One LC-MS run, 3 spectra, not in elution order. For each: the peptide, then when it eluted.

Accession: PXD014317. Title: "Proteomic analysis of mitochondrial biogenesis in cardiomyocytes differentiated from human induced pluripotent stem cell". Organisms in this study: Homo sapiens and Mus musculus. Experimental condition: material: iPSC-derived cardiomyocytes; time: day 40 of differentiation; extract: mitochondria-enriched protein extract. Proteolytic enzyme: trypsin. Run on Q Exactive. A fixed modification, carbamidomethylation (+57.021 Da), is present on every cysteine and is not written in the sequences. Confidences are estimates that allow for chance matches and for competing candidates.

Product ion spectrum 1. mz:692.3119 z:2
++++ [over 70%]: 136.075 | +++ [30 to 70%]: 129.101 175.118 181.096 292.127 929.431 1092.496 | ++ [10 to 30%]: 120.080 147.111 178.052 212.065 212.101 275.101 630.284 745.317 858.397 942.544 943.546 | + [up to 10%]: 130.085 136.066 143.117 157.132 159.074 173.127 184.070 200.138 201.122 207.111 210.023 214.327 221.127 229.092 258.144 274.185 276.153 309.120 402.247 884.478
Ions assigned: 175.118 is y_1 +R, 630.284 is y_4 +EYY, 745.317 is y_5 +D, 858.397 is y_6 +I, 929.431 is y_7 +A, 1092.496 is y_8 +Y, 292.127 is b_2 +YQ, 275.101 is b_2-NH3, 136.075 is Y immonium
Sequence: YQYAIDEYYR (confident, 99%)
Elution time: 126.9 minutes

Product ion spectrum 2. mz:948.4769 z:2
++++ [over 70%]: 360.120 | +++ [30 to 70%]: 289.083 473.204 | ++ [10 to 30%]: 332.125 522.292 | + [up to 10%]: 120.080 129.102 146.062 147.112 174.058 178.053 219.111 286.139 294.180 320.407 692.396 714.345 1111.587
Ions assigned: 147.112 is y_1 +K, 294.180 is y_2 +F, 522.292 is y_4 +DL, 692.396 is y_6 +AV, 174.058 is b_1 +[Acetyl]-M, 289.083 is b_2 +D, 360.120 is b_3 +A, 473.204 is b_4 +L, 714.345 is b_6 +QL, 129.102 is y_1-H2O, 146.062 is a_1, 332.125 is a_3, 219.111 is internal AF, 286.139 is internal AVD, 120.080 is F immonium
Sequence: [Acetyl]-MDALQLANSAFAVDLFK (confident, 99%)
Elution time: 192.8 minutes

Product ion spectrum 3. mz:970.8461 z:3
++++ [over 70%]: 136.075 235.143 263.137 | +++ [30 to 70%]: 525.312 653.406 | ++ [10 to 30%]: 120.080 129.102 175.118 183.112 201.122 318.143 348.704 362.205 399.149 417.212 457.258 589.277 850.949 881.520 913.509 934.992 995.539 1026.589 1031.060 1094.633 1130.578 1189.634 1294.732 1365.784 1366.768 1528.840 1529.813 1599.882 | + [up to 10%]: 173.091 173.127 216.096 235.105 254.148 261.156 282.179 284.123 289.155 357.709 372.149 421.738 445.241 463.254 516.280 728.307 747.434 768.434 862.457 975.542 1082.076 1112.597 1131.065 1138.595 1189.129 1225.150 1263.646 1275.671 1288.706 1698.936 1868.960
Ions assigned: 175.118 is y_1 +R, 525.312 is y_5, 653.406 is y_6 +K, 768.434 is y_7 +D, 881.520 is y_8 +L, 1094.633 is y_10 +NV, 1294.732 is y_12 +TV, 1365.784 is y_13 +A, 1528.840 is y_14 +Y, 1599.882 is y_15 +A, 1698.936 is y_16 +V, 995.539 is y_19 2+ +GSF, 1031.060 is y_20 2+ +A, 1138.595 is y_22 2+ +NT, 1189.129 is y_23 2+ +T, 263.137 is b_2 +YV, 362.205 is b_3 +V, 463.254 is b_4 +T, 445.241 is b_4-H2O, 516.280 is b_5-H2O, 235.143 is a_2, 173.091 is internal TA, 173.127 is internal VT-CO, 183.112 is internal VT-H2O, 201.122 is internal VT, 216.096 is internal TN, 235.105 is internal SF, 254.148 is internal GPV, 120.080 is F immonium, 136.075 is Y immonium, 1189.634 is y_23 2+ isotope
Sequence: YVVTATNTAGSFVAYATVNVLDKPGPVR (confident, 99%)
Elution time: 180.7 minutes